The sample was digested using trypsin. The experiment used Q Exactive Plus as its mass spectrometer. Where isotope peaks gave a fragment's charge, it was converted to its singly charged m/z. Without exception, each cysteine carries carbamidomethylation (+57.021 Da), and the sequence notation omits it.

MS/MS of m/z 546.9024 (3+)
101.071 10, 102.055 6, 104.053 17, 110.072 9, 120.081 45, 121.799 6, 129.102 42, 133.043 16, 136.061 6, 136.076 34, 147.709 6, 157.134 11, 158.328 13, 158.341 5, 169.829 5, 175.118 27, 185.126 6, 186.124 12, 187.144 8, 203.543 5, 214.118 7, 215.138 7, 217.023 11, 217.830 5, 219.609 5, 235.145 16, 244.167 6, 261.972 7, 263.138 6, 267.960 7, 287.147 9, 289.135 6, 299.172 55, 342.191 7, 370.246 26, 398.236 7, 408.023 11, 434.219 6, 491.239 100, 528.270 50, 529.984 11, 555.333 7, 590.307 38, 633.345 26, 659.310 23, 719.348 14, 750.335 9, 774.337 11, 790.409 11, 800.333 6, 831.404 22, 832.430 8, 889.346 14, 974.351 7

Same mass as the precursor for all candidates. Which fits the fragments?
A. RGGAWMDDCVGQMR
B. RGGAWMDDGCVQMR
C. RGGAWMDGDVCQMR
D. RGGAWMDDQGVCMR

Select A (RGGAWMDDCVGQMR). Match counts for b and y ions: 10 for A, 8 for B, 6 for C and 7 for D.

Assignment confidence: 99%
Ions assigned:
m/z 175.118: y1
m/z 434.219: y3
m/z 491.239: y4
m/z 590.307: y5
m/z 750.335: y6
m/z 342.191: b4
m/z 528.270: b5
m/z 659.310: b6
m/z 774.337: b7
m/z 889.346: b8
m/z 289.135: y2-NH3
m/z 287.147: y5-NH3++
m/z 101.071: immonium Q
m/z 104.053: immonium M
m/z 133.043: immonium C(cam)